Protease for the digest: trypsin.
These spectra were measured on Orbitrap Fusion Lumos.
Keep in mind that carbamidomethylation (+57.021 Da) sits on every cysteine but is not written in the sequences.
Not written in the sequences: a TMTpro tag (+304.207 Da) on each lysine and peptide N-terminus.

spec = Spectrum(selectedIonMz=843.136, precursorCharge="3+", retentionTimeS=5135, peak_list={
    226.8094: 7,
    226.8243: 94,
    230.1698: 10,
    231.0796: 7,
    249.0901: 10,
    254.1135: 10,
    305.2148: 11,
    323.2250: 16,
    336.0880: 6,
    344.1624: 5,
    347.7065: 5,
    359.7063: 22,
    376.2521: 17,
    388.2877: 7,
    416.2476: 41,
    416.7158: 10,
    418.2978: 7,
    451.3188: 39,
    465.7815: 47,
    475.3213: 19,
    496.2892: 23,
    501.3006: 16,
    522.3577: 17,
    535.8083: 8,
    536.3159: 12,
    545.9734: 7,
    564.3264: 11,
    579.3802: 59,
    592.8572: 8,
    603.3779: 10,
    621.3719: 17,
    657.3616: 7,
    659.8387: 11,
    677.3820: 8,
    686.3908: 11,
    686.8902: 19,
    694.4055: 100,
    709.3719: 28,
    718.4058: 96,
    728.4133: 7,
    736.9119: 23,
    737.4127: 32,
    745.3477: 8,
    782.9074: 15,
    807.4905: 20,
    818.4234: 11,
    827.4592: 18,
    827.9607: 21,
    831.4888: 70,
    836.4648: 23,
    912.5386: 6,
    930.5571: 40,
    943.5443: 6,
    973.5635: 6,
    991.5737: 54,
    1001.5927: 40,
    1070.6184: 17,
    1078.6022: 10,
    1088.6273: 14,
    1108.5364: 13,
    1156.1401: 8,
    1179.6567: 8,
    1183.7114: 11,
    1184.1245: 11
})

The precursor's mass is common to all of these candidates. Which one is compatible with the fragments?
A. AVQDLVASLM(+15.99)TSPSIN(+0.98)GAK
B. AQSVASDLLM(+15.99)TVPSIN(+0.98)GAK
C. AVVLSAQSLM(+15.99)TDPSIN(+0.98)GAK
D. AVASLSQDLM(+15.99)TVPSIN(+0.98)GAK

Option A. Series b and y, matched ions: 18 for A, 9 for B, 10 for C and 10 for D.

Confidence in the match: firm, 99%
Ions assigned: y4 = 694.4055, b4 = 718.4058, b5 = 831.4888, y3 = 579.3802, y7 = 991.5737, b7 = 1001.5927, b6 = 930.5571, y1 = 451.3188, y7^2 = 496.2892, y5 = 807.4905, b2 = 475.3213, b8-H2O = 1070.6184, b1 = 376.2521, y2 = 522.3577, b8 = 1088.6273, intact tag = 305.2148, b9-H2O = 1183.7114, b3 = 603.3779, internal-M(+15.99)T = 249.0901, y8 = 1078.6022, y9 = 1179.6567, y4-NH3 = 677.3820, internal-M(+15.99)T-H2O = 231.0796, y7-H2O = 973.5635, y4^2 = 347.7065